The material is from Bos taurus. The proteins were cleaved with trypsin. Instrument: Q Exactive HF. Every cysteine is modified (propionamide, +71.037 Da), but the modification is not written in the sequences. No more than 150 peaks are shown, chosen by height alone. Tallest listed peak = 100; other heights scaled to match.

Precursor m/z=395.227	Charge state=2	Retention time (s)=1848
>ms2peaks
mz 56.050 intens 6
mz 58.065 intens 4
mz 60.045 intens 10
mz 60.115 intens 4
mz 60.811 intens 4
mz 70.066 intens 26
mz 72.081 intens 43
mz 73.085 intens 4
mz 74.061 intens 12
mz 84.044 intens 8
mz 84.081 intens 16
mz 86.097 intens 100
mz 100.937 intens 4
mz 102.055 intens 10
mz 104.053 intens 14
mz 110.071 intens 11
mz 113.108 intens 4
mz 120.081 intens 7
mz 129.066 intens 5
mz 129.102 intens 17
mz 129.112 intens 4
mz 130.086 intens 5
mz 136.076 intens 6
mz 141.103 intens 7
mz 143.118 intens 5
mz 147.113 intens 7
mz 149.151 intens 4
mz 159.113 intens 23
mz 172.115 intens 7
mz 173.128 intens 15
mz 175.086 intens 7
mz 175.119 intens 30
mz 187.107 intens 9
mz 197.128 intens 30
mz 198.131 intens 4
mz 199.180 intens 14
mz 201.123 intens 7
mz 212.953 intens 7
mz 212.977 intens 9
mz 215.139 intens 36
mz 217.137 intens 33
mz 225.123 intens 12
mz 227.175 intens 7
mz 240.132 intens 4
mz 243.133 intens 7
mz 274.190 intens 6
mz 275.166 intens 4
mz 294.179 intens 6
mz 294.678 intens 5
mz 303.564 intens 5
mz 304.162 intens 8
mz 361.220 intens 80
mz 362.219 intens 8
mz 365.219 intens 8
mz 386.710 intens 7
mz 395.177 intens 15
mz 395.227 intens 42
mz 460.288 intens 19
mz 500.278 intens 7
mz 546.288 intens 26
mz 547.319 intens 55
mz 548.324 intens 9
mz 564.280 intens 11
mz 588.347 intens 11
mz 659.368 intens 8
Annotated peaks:
y(1) +R	175.119
y(2) +V	274.190
y(3) +S	361.220
y(4) +V	460.288
y(5) +S	547.319
b(2) +EL	243.133
b(2)-H2O	225.123
a(1)	102.055
a(2)	215.139
p-NH3^2+	386.710
p^2+	395.227
int(SV-CO)	159.113
int(LS-CO)	173.128
int(SV)	187.107
int(LS)	201.123
Imm-S	60.045
Imm-V	72.081
Imm-E-H2O	84.044
Imm-L/I	86.097
Imm-R	129.112
Imm-V isotope	73.085
y(3) isotope	362.219
y(5) isotope	548.324
First choice: ELSVSVR, 0.99
PTMs: none; Monoisotopic mass: 788.4392 Da; Explained intensity: 58%; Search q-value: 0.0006; Organism: Bos taurus; Observed mass: 788.439 Da; Order not shown by the fragments: E1-L2